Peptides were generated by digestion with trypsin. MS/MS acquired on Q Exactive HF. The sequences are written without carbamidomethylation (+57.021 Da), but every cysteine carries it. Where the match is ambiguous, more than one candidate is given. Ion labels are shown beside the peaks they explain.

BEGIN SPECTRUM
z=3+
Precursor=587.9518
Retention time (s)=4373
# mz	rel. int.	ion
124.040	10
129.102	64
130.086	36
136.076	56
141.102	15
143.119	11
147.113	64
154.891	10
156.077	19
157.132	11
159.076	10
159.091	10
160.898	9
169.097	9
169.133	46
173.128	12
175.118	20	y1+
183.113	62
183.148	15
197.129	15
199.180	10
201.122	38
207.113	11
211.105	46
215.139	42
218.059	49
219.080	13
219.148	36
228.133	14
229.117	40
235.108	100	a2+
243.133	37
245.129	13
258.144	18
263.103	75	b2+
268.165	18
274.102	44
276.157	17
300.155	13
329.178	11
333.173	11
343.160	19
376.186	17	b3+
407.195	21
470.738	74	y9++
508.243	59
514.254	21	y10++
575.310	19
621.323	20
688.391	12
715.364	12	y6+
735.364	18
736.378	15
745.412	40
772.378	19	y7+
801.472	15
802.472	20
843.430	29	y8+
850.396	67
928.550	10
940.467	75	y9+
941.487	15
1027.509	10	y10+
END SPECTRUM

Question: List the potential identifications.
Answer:
#1 DFLLDMSPAGGQAHFR [0.99]